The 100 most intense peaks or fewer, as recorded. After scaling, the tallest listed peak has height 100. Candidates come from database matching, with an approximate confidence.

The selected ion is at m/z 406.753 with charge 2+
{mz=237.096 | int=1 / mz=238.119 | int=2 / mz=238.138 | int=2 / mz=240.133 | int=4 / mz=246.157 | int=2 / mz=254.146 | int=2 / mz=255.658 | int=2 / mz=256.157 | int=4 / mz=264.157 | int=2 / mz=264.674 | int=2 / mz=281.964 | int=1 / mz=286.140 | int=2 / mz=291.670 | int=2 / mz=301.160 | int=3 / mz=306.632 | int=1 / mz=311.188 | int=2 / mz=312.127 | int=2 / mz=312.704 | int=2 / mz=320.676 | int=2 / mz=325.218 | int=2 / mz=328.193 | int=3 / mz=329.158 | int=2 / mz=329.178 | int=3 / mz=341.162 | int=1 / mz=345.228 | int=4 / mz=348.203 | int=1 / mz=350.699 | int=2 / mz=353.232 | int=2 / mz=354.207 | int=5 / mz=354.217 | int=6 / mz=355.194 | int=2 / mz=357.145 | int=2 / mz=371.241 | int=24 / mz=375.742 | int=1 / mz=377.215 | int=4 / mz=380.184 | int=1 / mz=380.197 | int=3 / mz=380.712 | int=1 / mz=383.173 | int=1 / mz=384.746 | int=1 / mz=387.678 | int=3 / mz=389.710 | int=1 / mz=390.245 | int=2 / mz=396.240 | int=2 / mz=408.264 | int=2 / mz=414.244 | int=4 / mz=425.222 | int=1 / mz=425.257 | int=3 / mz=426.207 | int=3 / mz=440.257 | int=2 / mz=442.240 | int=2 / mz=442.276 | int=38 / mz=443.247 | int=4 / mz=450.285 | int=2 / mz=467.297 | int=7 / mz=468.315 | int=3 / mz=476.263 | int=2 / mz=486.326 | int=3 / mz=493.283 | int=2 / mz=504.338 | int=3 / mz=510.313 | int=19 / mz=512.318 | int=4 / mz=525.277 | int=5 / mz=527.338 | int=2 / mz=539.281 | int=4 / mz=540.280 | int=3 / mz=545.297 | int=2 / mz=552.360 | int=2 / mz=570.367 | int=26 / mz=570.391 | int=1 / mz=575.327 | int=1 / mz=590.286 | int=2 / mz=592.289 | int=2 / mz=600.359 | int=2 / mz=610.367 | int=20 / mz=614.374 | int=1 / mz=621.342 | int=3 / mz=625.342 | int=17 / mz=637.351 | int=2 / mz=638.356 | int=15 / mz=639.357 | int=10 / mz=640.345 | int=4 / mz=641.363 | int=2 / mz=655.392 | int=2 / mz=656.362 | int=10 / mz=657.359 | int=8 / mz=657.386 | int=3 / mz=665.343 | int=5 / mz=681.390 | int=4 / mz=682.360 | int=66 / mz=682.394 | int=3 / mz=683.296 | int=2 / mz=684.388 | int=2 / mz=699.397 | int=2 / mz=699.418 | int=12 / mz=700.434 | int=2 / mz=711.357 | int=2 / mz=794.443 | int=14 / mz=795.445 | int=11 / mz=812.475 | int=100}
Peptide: IEKPVAR 0.98
Mods: none
Chemical formula: C36H65N11O10
Explained intensity: 16%
Bond coverage: 5 of 6
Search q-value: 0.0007
Protein's organism: Caulobacter vibrioides
Order taken from the database: A6-R7
Ion assignments:
* 246.16 = y2
* 345.23 = y3
* 442.28 = y4
* 570.37 = y5
* 699.42 = y6
* 328.19 = y3-NH3
* 425.26 = y4-NH3
* 354.21 = b3-NH3
* 311.19 = b6-NH3++

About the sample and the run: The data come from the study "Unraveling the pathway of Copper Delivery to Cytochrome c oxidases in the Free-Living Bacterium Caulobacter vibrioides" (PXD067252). Organism of origin: Caulobacter vibrioides NA1000. Sample details: strain: NA1000; material: whole cells. The proteins were cleaved with trypsin. Analysis was carried out on timsTOF Pro.